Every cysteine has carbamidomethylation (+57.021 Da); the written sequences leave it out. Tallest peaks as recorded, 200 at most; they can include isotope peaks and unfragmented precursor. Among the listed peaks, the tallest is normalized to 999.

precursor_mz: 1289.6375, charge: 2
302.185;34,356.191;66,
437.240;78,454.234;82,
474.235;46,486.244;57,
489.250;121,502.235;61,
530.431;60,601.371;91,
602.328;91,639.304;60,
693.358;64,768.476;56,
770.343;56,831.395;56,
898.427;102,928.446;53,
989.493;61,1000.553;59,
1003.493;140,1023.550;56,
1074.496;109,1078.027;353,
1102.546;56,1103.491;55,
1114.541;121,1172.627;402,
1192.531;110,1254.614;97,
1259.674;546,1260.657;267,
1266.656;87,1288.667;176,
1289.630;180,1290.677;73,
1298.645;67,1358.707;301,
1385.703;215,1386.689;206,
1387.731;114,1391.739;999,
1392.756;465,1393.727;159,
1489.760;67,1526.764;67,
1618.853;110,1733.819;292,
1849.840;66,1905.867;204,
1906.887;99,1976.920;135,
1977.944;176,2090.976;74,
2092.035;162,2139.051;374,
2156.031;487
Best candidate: VFNQLAGDDMEVSPTELMNILNK, probability 0.90
Modified residues: none
Calculated mass: 2577.2455 Da
Error: +5.8 ppm
Matched intensity: 27%
Bonds covered: 8 of 22
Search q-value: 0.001
Protein's organism: Danio rerio
Neutral mass: 2577.260 Da
Order not fixed by the main ion series: V1-Q4, G7-D8, D9-E11, P14-M18, N19-K23
Marked peaks: 601.371 = y5; 1172.627 = y10; 1259.674 = y11 +S; 1358.707 = y12 +V; 1733.819 = y15 +DME; 1905.867 = y17 +GD; 1976.920 = y18 +A; 489.250 = b4; 602.328 = b5 +L; 1289.630 = precursor 2+; 356.191 = internal NQL

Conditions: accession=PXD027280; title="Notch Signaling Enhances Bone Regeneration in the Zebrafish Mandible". Organism(s): Danio rerio. Cleaved with trypsin. These spectra were measured on Q Exactive HF. The peak lists were processed by MaxQuant, which moves fragments of known charge to their 1+ m/z.